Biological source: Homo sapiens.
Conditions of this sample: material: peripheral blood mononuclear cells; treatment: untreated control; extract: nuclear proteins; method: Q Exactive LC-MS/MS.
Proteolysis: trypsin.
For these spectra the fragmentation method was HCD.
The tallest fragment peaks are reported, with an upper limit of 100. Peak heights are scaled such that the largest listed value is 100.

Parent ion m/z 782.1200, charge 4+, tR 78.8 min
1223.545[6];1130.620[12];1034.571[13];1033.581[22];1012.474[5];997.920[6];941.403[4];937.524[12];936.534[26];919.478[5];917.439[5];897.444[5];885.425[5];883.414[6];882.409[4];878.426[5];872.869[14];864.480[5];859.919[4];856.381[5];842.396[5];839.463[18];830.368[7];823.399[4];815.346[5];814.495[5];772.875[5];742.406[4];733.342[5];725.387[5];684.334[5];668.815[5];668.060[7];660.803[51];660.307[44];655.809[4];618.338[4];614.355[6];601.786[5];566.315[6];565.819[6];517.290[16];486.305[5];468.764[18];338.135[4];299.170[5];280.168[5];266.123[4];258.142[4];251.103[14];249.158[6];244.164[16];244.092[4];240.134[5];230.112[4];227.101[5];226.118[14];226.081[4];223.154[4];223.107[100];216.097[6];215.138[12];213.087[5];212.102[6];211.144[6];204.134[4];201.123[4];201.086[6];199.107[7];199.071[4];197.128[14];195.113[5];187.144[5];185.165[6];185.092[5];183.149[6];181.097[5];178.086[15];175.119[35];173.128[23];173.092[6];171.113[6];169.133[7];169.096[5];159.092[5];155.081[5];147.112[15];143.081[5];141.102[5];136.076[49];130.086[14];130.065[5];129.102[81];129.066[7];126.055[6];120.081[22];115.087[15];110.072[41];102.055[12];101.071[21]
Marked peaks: 101.071 is imm. Q, 102.055 is imm. E, 110.072 is imm. H, 136.076 is imm. Y, 175.119 is y1, 223.107 is a2, 240.134 is internal SGI-H2O, 251.103 is b2, 258.142 is internal SGI, 299.170 is y5-NH3++, 338.135 is b3, 468.764 is y8++, 486.305 is y4, 517.290 is y9++, 565.819 is y10++, 566.315 is y10++ iso1, 614.355 is y5, 725.387 is y6-NH3, 839.463 is y7, 936.534 is y8, 997.920 is b16++, 1033.581 is y9, 1130.620 is y10
Peptide matches:
1. SYSGIEYHLYHYDHDNPPPPQQTPLR picked at isotope +1: fairly confident, 90%
Mods: none
Calculated mass: 3123.4475 Da
Share of listed intensity explained: 39%
Bond coverage: 9 of 25
Protein: Peregrin (BRPF1, P55201)
Residues the ladder does not order: S1-Y2, G4-N16, P20-Q21, T23-L25